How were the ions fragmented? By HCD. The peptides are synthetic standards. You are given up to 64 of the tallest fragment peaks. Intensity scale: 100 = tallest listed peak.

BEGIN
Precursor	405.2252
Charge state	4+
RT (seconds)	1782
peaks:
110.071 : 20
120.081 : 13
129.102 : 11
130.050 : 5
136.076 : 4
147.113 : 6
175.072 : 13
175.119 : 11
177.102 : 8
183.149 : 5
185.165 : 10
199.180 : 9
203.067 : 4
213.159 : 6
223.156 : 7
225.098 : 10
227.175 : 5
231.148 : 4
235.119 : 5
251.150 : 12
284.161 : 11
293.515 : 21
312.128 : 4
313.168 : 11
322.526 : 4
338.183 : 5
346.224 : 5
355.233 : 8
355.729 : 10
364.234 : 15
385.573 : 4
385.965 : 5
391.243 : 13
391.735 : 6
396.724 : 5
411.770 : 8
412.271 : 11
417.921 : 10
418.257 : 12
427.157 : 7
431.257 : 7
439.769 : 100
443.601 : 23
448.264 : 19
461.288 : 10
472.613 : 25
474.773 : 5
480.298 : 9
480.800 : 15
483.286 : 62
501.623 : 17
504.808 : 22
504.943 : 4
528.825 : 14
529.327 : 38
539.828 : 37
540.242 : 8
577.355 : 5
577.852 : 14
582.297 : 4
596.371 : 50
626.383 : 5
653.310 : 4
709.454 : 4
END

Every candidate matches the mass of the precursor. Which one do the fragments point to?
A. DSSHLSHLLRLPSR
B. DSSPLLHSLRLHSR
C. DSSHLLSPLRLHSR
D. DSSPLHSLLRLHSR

Best fit: C
Matched fragment ions of the b and y series: 9 for A, 6 for B, 14 for C and 6 for D.

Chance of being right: 0.99
Annotation:
110.071  imm(H)
175.072  a(2)
175.119  y(1)
199.180  internal LL-CO
203.067  b(2)
223.156  internal HL-CO
225.098  internal SH
227.175  internal LL
251.150  internal HL
293.515  y(7)³⁺
312.128  internal SSH
322.526  y(8)³⁺
338.183  internal SHL
364.234  internal HLL
391.243  y(6)²⁺
427.157  b(4)
431.257  y(7)-NH3²⁺
439.769  y(7)²⁺
443.601  y(11)³⁺
472.613  y(12)³⁺
474.773  y(8)-NH3²⁺
483.286  y(8)²⁺
501.623  y(13)³⁺
539.828  y(9)²⁺
540.242  b(5)
596.371  y(10)²⁺